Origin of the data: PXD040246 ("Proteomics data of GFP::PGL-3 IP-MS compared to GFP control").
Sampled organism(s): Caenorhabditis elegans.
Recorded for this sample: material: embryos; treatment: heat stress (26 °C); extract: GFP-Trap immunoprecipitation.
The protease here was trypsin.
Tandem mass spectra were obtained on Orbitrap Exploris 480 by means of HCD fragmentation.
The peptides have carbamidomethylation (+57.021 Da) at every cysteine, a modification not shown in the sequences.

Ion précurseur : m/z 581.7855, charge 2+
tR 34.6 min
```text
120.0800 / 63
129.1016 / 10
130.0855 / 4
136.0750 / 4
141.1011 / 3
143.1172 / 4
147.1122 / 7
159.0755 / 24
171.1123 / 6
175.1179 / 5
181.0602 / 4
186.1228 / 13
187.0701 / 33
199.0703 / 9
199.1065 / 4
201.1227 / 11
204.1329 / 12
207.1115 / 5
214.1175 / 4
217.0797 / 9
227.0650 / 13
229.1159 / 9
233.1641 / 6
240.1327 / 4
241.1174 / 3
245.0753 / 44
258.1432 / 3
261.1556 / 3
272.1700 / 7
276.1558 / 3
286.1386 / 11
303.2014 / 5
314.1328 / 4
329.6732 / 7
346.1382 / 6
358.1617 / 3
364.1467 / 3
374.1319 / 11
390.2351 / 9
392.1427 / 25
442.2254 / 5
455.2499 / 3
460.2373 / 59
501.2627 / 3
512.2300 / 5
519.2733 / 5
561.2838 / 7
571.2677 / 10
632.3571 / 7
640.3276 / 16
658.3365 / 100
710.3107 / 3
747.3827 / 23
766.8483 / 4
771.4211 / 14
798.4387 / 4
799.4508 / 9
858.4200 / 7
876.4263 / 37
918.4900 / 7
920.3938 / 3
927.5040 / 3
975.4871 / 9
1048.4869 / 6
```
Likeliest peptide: EDFLPTPSEK
Confidence in the match: confident
Could also be: nothing close
Monoisotopic mass: 1161.5554 Da
Error: +0.9 ppm
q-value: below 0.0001
From protein: Ubiquitin conjugation factor E4 ufd-2 (ufd-2, Q09349)
Protein's organism: Caenorhabditis elegans
Stretches of unproven order: E1-D2, P7-S8
Peak identities:
```text
120.0800 / 63 [imm. F]
129.1016 / 10 [y1-18]
130.0855 / 4 [y1-17]
136.0750 / 4 [?]
141.1011 / 3 [?]
143.1172 / 4 [?]
147.1122 / 7 [y1]
159.0755 / 24 [?]
171.1123 / 6 [internal PT-28]
175.1179 / 5 [?]
181.0602 / 4 [?]
186.1228 / 13 [?]
187.0701 / 33 [?]
199.0703 / 9 [?]
199.1065 / 4 [internal PT]
201.1227 / 11 [?]
204.1329 / 12 [?]
207.1115 / 5 [?]
214.1175 / 4 [?]
217.0797 / 9 [a2]
227.0650 / 13 [b2-18]
229.1159 / 9 [?]
233.1641 / 6 [?]
240.1327 / 4 [?]
241.1174 / 3 [?]
245.0753 / 44 [b2]
258.1432 / 3 [y2-18]
261.1556 / 3 [?]
272.1700 / 7 [?]
276.1558 / 3 [y2]
286.1386 / 11 [internal TPS]
303.2014 / 5 [?]
314.1328 / 4 [internal PSE]
329.6732 / 7 [y6(2+)]
346.1382 / 6 [?]
358.1617 / 3 [?]
364.1467 / 3 [a3]
374.1319 / 11 [b3-18]
390.2351 / 9 [?]
392.1427 / 25 [b3]
442.2254 / 5 [y4-18]
455.2499 / 3 [?]
460.2373 / 59 [y4]
501.2627 / 3 [?]
512.2300 / 5 [internal PTPSE]
519.2733 / 5 [?]
561.2838 / 7 [y5]
571.2677 / 10 [?]
632.3571 / 7 [?]
640.3276 / 16 [y6-18]
658.3365 / 100 [y6]
710.3107 / 3 [?]
747.3827 / 23 [?]
766.8483 / 4 [?]
771.4211 / 14 [y7]
798.4387 / 4 [?]
799.4508 / 9 [?]
858.4200 / 7 [?]
876.4263 / 37 [?]
918.4900 / 7 [y8]
920.3938 / 3 [?]
927.5040 / 3 [?]
975.4871 / 9 [?]
1048.4869 / 6 [?]
```